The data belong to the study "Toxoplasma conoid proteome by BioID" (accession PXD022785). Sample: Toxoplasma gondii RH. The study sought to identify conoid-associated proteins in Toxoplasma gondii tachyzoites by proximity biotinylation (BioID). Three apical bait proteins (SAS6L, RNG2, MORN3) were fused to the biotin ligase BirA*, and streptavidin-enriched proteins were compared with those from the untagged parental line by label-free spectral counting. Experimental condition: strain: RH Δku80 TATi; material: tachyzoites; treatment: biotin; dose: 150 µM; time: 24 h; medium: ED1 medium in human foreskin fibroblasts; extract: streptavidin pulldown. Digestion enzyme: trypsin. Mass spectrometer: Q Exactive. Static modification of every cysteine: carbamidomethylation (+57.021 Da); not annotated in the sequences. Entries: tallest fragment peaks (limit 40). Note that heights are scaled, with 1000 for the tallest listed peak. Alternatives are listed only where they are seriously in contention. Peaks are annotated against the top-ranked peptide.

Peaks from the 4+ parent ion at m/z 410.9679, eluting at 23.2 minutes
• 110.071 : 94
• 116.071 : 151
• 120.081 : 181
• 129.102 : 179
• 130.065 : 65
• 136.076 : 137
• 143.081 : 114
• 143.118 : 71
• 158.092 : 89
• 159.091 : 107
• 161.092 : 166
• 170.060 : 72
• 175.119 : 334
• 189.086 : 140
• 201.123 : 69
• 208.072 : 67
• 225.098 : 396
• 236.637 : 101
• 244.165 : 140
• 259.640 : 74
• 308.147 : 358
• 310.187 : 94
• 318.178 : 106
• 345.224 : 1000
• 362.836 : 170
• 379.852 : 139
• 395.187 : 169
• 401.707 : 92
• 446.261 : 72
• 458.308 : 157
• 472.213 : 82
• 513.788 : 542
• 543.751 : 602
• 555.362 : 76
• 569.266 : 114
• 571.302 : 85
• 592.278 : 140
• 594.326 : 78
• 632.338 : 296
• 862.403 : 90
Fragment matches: 175.119 -> y1+ +R; 345.224 -> y3+ +GL; 458.308 -> y4+ +L; 555.362 -> y5+ +P; 513.788 -> y9++; 571.302 -> y10++ +N[+0.9840]; 225.098 -> b2+ +SH; 308.147 -> b5++ +KFN[+0.9840]; 543.751 -> b9++; 362.836 -> b9+++; 592.278 -> b10++ +P; 395.187 -> b10+++; 158.092 -> y1-NH3+; 472.213 -> internal GREE; 110.071 -> imm(H); 120.081 -> imm(F)
Candidates:
1. SHKFN[+0.9840]GREEPLGLR (high, 99%)
PTMs: deamidation on N5
Precursor mass error: -0.3 ppm
Share of listed intensity explained: 62%
Bonds covered: 7 of 13
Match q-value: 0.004